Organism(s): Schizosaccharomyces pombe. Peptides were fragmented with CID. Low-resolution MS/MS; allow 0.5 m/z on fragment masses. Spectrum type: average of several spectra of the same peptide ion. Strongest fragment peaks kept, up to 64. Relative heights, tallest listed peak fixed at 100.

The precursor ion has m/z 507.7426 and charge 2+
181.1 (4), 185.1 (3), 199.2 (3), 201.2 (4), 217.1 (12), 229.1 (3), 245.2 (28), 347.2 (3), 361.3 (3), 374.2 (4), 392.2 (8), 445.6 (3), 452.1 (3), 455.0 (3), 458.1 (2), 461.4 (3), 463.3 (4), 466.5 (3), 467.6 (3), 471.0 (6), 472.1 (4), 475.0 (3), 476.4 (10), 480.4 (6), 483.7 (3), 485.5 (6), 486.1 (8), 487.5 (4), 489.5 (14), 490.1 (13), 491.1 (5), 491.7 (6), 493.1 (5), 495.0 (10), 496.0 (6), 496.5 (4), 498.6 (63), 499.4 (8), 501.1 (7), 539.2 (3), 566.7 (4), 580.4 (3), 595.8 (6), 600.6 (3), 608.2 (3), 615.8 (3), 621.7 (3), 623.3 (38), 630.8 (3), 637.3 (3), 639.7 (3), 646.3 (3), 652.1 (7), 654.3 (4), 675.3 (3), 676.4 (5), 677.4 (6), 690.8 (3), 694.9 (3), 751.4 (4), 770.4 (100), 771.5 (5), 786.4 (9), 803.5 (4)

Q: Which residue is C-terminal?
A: K, lysine.

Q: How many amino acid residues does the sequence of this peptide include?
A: Its length is 8 residues.

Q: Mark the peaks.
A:
217.1  a2
245.2  b2
361.3  y3
374.2  b3-H2O
392.2  b3
476.4  y4
498.6  parent-H2O++
539.2  b4
623.3  y5
654.3  b5
770.4  y6
771.5  y6 isotope

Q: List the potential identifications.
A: DEFFDTLK
Certainty: high, 95%

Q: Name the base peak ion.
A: The ion y6 accounts for m/z 770.4: the last 6 residues (FFDTLK), charge 1+.

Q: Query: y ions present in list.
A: y3, y4, y5 and y6.

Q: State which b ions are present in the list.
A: b2, b3, b4 and b5.